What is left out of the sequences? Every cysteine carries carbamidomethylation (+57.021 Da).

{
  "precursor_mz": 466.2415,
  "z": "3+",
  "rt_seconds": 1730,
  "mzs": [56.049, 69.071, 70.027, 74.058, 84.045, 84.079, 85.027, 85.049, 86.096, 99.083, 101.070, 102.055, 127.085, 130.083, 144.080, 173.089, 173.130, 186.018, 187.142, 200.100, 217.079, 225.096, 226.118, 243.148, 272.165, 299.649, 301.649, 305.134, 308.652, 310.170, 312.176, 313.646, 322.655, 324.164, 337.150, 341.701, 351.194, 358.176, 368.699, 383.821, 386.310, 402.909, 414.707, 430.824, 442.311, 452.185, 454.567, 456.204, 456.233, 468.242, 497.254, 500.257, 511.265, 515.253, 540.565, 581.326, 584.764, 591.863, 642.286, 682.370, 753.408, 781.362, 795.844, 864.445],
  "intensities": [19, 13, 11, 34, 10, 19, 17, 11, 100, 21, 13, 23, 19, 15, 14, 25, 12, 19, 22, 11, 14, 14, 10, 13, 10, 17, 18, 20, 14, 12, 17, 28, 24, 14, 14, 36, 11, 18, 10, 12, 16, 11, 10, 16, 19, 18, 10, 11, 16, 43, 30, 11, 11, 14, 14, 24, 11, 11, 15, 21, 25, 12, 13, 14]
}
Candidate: AK[+43.0058]ANSEATLGTYK (confidence 80%) / [+43.0058]-AKANSEATLGTYK (confidence 10%)
From protein: Fructose-bisphosphate aldolase (L484_013807, W9R450) | Position in protein: 326-338 | Observed mass: 1395.703 Da
Annotated peaks for the first candidate: [(74.058, "y1^2"), (84.079, "immonium K-NH3"), (86.096, "immonium L/I"), (102.055, "immonium E"), (130.083, "y1-NH3"), (226.118, "b2-NH3"), (243.148, "b2"), (310.170, "y2"), (313.646, "b6-H2O^2"), (322.655, "b6^2"), (358.176, "b7^2"), (368.699, "y7-NH3^2"), (456.233, "b9-H2O^2"), (468.242, "y4"), (515.253, "b5"), (581.326, "y5"), (682.370, "y6"), (753.408, "y7"), (864.445, "y8-H2O")]

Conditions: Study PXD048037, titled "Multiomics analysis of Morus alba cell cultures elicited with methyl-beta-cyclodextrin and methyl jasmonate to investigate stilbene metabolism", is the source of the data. Sampled organism(s): Morus alba. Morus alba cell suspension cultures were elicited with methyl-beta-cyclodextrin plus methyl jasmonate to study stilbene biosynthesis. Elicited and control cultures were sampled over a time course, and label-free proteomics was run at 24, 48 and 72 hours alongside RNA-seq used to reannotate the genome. Sample details: material: suspension culture cells; extract: total protein, phenol extraction, tryptic digest. Cleaved with trypsin. Which instrument and fragmentation? 6550 iFunnel Q-TOF LC/MS and CID.